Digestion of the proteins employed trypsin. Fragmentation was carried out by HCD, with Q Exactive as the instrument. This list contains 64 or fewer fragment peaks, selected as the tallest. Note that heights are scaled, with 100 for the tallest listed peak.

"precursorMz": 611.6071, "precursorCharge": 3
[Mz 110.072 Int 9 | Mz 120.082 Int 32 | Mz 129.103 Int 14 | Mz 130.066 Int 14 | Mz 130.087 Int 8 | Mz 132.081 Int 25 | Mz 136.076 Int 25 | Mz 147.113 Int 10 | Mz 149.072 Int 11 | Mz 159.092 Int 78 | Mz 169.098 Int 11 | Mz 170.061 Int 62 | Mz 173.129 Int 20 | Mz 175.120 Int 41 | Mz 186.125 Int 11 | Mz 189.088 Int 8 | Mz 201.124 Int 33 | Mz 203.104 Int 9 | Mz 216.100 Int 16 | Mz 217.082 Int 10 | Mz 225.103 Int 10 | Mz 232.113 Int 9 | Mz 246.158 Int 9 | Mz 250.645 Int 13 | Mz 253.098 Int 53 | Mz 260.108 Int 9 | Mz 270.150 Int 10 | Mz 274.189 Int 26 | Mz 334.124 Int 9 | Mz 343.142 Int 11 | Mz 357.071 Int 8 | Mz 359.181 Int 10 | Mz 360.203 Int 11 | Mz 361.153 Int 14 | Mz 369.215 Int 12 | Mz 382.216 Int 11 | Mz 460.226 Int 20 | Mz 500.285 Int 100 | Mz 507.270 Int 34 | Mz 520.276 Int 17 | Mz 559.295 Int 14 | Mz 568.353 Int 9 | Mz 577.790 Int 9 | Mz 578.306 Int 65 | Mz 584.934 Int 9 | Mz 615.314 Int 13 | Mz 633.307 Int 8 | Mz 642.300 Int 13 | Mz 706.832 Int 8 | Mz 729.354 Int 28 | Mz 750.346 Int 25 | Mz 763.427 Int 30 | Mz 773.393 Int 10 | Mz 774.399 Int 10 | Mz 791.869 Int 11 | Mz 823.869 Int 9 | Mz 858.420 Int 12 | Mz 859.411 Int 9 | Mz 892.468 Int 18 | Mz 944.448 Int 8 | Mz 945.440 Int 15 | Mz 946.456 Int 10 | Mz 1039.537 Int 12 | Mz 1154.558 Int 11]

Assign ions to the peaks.
120.082 -> imm(F) | 159.092 -> imm(W) | 175.120 -> y1 | 246.158 -> y2 | 334.124 -> b2 | 360.203 -> y3 | 382.216 -> y6(2+) | 507.270 -> y4 | 520.276 -> y8(2+) | 577.790 -> y9(2+) | 578.306 -> y5 | 633.307 -> y10-H2O(2+) | 642.300 -> y10(2+) | 706.832 -> y11(2+) | 750.346 -> y12(2+) | 763.427 -> y6 | 791.869 -> y13-CH4SO(2+) | 823.869 -> y13(2+) | 892.468 -> y7 | 1039.537 -> y8 | 1154.558 -> y9

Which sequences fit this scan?
- WM(ox)SEEDFEK(cam)AFNAR | 90%